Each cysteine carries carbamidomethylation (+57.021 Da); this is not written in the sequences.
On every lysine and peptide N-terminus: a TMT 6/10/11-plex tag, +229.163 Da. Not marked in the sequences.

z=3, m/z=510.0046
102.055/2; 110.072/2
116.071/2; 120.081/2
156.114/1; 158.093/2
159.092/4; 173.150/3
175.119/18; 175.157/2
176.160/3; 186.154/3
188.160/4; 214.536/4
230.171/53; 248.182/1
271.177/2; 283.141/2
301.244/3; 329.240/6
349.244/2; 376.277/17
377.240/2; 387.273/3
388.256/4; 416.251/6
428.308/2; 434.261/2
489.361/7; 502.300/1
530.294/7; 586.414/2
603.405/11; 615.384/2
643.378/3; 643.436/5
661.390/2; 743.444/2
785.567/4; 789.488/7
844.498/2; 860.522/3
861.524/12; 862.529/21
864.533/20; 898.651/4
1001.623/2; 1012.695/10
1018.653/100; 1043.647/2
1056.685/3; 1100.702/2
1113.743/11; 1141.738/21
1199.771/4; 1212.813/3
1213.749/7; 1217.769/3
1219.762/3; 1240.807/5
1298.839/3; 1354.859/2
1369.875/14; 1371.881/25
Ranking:
1. VVKLNEVIR (confidence 99%)
Chemical formula: C64[13C]8H128N16[15N]2O17 | Calculated monoisotopic mass: 1526.9914 Da | Mass error: +0.4 ppm | Bond coverage: 8 of 8 | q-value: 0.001 | Protein: S-adenosylhomocysteine hydrolase-like protein 1 (AHCYL1, O43865) | Residues the ladder does not order: none
Fragment ions: 175.12: y1+, 387.27: y3+, 743.44: y6+, 1100.70: y7+, 1199.77: y8+, 329.24: b1+, 428.31: b2+, 785.57: b3+, 898.65: b4+, 1012.70: b5+, 1141.74: b6+, 1240.81: b7+, 158.09: y1-NH3+, 271.18: y2-NH3+, 301.24: a1+, 1113.74: a6+, 1212.81: a7+, 102.06: imm. E, 230.17: tag ion

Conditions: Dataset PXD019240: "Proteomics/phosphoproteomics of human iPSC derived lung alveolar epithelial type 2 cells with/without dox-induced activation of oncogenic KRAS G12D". The sample was sourced from Homo sapiens. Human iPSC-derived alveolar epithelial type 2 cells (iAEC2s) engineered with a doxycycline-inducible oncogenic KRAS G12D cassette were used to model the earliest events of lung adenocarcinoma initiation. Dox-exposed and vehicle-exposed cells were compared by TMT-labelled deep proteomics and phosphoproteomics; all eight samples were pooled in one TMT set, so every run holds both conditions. The sample: strain: iPSC line with NKX2-1 GFP and SFTPC tdTomato reporters; material: iPSC-derived alveolar epithelial type 2 cells; genotype: doxycycline-inducible KRAS G12D in AAVS1; extract: whole proteome; tmt mix: doxycycline vs vehicle. Proteolysis was carried out with trypsin. Measured on Q Exactive HF-X. Note that fragments of known charge are reported as if singly charged.